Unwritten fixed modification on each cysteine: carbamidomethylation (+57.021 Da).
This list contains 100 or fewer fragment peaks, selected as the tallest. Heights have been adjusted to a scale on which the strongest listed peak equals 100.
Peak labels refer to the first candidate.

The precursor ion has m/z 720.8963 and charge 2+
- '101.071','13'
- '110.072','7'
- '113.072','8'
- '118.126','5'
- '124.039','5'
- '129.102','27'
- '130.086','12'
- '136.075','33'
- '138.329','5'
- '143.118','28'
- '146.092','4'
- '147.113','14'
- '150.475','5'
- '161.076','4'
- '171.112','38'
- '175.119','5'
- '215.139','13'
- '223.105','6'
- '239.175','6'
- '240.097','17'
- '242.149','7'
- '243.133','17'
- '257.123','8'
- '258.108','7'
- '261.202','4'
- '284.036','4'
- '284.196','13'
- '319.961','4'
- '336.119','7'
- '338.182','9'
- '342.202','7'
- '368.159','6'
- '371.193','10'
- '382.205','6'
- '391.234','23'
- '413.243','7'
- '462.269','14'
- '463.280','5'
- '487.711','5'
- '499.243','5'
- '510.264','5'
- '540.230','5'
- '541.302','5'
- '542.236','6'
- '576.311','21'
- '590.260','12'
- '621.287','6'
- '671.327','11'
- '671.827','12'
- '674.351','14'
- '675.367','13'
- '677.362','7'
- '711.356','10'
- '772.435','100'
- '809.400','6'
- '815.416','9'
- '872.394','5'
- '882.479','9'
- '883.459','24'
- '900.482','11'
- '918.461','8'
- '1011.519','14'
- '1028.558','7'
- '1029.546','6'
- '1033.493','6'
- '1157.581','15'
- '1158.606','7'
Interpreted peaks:
101.071 → imm Q
129.102 → y1-H2O
130.086 → y1-NH3
143.118 → a2
147.113 → y1
171.112 → b2
215.139 → internal IE-CO
240.097 → internal EQ-H2O
243.133 → internal IE
257.123 → internal QQ
258.108 → internal EQ
284.196 → b3
342.202 → internal VIE
371.193 → internal IEQ
382.205 → internal PVNA
391.234 → y3
413.243 → b4
462.269 → y4
541.302 → b5
576.311 → y5
772.435 → y7
883.459 → y8-NH3
900.482 → y8
1011.519 → y9-NH3
1028.558 → y9
1157.581 → y10
Best candidate: AVIEQQPVNAPFK [99%]
Modifications: none
Intensity explained: 60%
Cleavages seen: 9 of 12
Organism: Bacillus atrophaeus
Precursor neutral mass: 1439.778 Da
Residues the ladder does not order: A1-V2, P7-V8, P11-F12

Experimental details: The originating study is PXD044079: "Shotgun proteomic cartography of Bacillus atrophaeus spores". The sample derives from Bacillus atrophaeus ATCC 9372. The sample: strain: ATCC 9372; material: spores; extract: SDS-PAGE single band, trypsin digest. The enzyme used for digestion was trypsin. MS used: Q Exactive HF.